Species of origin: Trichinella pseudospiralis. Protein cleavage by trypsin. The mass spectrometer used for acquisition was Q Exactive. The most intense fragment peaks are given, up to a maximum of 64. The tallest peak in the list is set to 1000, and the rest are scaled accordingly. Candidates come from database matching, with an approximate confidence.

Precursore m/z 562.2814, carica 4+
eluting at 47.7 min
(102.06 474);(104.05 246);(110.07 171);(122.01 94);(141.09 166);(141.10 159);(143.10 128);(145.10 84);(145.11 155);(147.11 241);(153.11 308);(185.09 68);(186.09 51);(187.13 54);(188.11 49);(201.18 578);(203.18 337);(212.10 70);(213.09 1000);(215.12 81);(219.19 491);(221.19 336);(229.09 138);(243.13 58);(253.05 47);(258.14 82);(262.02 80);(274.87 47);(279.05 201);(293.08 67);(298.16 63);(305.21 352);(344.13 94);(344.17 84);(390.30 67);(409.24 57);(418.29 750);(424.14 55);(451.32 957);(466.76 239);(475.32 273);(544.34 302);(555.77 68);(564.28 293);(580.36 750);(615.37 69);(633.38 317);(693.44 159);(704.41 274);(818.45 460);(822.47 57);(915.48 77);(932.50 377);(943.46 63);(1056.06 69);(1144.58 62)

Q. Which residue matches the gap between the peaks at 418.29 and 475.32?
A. Peak-to-peak difference 57.03; matches glycine (G), residue mass 57.02.

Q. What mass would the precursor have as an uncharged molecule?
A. 2245.096 Da, where the mass equals 4 times (m/z − 1.00728).

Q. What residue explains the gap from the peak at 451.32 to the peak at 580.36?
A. The observed gap, 129.04, agrees with the residue mass of glutamate (E), 129.04.

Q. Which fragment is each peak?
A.
451.32  y1 +K[iTRAQ8plex]
580.36  y2 +E
693.44  y3 +I
822.47  y4 +E
418.29  b1 +[iTRAQ8plex]-I
475.32  b2 +G
633.38  b4 +SA
704.41  b5 +A
818.45  b6 +N
932.50  b7 +N
1144.58  b9 +PD
544.34  b3-H2O
615.37  b4-H2O
915.48  b7-NH3
390.30  a1
344.13  int(PDM)
102.06  imm. E
104.05  imm. M
305.21  tag ion

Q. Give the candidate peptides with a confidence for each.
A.
- [iTRAQ8plex]-IGSAANNPDMC[Methylthio]EIEK[iTRAQ8plex], 99%

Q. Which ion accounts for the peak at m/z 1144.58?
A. Assignment for m/z 1144.58: b9, i.e. the first 9 residues (IGSAANNPD), charge 1+.